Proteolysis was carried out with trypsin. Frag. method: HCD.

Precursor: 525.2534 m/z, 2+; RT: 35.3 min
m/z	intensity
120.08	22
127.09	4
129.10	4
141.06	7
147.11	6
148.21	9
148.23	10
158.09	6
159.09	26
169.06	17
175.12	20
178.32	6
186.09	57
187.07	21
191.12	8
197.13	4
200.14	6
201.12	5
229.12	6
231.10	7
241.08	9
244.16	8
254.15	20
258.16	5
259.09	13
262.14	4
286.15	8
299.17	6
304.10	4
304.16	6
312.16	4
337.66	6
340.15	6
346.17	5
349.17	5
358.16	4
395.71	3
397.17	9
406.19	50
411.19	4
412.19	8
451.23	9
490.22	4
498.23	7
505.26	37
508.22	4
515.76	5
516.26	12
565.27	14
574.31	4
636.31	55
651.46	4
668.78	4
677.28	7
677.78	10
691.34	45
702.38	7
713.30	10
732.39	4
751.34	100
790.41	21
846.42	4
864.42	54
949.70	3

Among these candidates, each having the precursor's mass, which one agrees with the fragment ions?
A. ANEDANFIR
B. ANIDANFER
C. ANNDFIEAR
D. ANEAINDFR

Option B, ANIDANFER. The b and y ions that match come to 3 for A, 9 for B, 3 for C and 3 for D.

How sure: almost certain, 99%
Marked peaks:
120.08 imm(F)
158.09 a2
169.06 b2-NH3
175.12 y1
186.09 b2
187.07 DA internal
201.12 ID-CO internal
229.12 ID internal
286.15 y2-H2O
299.17 b3
304.16 y2
397.17 b4-NH3
451.23 y3
565.27 y4
636.31 y5
751.34 y6
864.42 y7